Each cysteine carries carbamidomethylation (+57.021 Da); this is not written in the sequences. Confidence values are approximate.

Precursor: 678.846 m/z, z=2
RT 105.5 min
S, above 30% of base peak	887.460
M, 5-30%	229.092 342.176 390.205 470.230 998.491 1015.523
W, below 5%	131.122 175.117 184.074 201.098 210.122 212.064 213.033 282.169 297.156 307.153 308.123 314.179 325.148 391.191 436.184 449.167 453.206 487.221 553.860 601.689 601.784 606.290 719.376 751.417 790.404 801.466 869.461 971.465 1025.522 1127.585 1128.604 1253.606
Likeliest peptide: NNIQPALTDGSAR
Confidence in the match: 0.99
Other contenders: n/a
Molecular formula: C55H93N19O21
Calculated monoisotopic mass: 1355.6793 Da
Intensity explained: 87%
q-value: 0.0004
Order not fixed by the main ion series: T8-D9, G10-A12
Peak identities:
ion	m/z
y1	175.117
a2	201.098
b2-NH3	212.064
b2	229.092
QPA internal	297.156
a3	314.179
b3-NH3	325.148
b3	342.176
y4	390.205
b4-NH3	453.206
b4	470.230
y5-H2O	487.221
y6	606.290
y7	719.376
b7	751.417
y8	790.404
y9-H2O	869.461
y9	887.460
y10-NH3	998.491
y10	1015.523
y11	1128.604

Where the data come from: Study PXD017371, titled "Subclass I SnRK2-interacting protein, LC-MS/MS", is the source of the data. The sample was obtained from Arabidopsis thaliana. Recorded for this sample: material: seedlings, GFP immunoprecipitate; extract: anti-GFP co-immunoprecipitation. The enzyme used for digestion was trypsin. Spectra from TripleTOF 5600.